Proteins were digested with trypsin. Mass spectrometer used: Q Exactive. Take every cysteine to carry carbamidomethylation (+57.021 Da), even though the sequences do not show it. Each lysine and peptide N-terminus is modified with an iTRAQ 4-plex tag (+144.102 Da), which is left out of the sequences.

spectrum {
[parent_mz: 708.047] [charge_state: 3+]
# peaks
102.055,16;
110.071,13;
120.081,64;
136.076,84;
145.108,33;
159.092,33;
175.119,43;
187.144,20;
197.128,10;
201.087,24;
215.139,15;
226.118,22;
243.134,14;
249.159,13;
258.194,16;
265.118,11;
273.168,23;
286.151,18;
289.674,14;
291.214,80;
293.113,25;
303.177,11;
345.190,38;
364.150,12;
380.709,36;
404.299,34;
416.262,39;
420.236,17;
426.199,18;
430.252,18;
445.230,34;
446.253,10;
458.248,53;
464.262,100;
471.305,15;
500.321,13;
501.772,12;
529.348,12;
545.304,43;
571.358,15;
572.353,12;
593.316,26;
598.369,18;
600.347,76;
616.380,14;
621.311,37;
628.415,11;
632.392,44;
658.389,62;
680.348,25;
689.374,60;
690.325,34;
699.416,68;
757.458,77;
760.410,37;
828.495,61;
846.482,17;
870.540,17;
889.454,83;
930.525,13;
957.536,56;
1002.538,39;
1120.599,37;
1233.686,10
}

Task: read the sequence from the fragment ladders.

The precursor sits at m/z 708.047 with charge 3+, so the neutral mass is 2121.119 Da.

y ladder as read from the C-terminus, with water plus a proton (19.018) as the base:
y1 175.119: +156.101 = R
y2 303.177: +128.058 = Q
y3 416.262: +113.085 = L/I
y4 545.304: +129.042 = E
y5 658.389: +113.085 = L/I
y6 757.458: +99.069 = V
y7 828.495: +71.037 = A
y8 957.536: +129.041 = E
y9 1120.599: +163.063 = Y
y10 1233.686: +113.087 = L/I
How far from the last y ion to MH+? 888.44 = a gap (residues unknown)

b ladder, starting at 1.007 for a proton, read from the N-terminus:
b ion 464.262: +463.255 = a gap (could be R + Y, after taking off the terminal +144.10, in either order)
b ion 689.374: +225.112 = a gap (could be P + Q, in either order)
b ion 760.410: +71.036 = A
b ion 889.454: +129.044 = E
b ion 1002.538: +113.084 = L/I

What the steps support is (463.255 Da)(225.112 Da)AELYEAVLELQR; they leave the rest open. Leu and Ile weigh the same, so both are written L.

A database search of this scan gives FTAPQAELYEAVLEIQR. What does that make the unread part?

463.255: [iTRAQ4plex]-FTA, 463.255 by calculation
225.112: PQ, 225.111 by calculation
Calculated mass 2121.123 Da; observed 2121.119 Da.

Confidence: 0.99
Ions assigned:
| m/z | ion |
|---|---|
| 102.055 | imm. E |
| 120.081 | imm. F |
| 136.076 | imm. Y |
| 145.108 | intact tag |
| 175.119 | y1 |
| 201.087 | internal-AE |
| 215.139 | internal-EL-CO |
| 226.118 | internal-PQ |
| 243.134 | internal-EL |
| 265.118 | internal-YE-CO |
| 286.151 | y2-NH3 |
| 293.113 | internal-YE |
| 303.177 | y2 |
| 364.150 | internal-YEA |
| 416.262 | y3 |
| 426.199 | internal-PQAE |
| 446.253 | b3-H2O |
| 464.262 | b3 |
| 545.304 | y4 |
| 658.389 | y5 |
| 689.374 | b5 |
| 757.458 | y6 |
| 760.410 | b6 |
| 828.495 | y7 |
| 889.454 | b7 |
| 957.536 | y8 |
| 1002.538 | b8 |
| 1120.599 | y9 |
| 1233.686 | y10 |